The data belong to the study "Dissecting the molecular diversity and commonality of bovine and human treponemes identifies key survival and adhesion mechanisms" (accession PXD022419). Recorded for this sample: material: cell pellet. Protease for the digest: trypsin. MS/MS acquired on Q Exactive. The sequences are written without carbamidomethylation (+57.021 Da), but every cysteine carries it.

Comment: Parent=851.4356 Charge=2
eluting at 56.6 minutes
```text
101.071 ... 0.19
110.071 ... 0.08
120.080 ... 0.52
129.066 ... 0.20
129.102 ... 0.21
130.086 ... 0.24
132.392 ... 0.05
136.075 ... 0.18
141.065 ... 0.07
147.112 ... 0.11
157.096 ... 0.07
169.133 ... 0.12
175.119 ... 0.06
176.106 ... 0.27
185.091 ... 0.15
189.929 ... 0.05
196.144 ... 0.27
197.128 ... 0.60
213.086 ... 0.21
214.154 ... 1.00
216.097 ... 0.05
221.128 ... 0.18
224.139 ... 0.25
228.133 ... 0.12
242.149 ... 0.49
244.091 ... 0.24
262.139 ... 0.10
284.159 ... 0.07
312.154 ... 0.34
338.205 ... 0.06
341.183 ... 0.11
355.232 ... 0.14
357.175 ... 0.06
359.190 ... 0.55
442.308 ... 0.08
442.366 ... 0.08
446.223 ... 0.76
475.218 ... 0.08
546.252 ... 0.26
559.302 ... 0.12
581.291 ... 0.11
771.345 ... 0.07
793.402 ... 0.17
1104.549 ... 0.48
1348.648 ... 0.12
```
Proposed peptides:
- QLINEPDVYAISPDK (0.99)
Formula: C76H120N18O26
Error: -3.2 ppm
Share of listed intensity explained: 70%
Source protein: HD-GYP domain-containing protein (HMPREF9195_00955, A0AA87TF75)
Location: 103-117
Precursor neutral mass: 1700.857 Da
Order taken from the database: Q1-L2, N4-E5, P6-V8, Y9-A10
Assignments:
a1	101.071
y1-H2O	129.102
y1-NH3	130.086
immonium Y	136.075
y1	147.112
internal SP-CO	157.096
internal SP	185.091
internal PD	213.086
a2	214.154
internal NE-CO	216.097
b2-H2O	224.139
internal IN	228.133
b2	242.149
internal NE	244.091
y2	262.139
internal PDV	312.154
b3-NH3	338.205
y3-H2O	341.183
b3	355.232
internal INE	357.175
y3	359.190
y4	446.223
internal PDVY	475.218
internal PDVYA	546.252
y5	559.302
b5-NH3	581.291
y7	793.402
y10	1104.549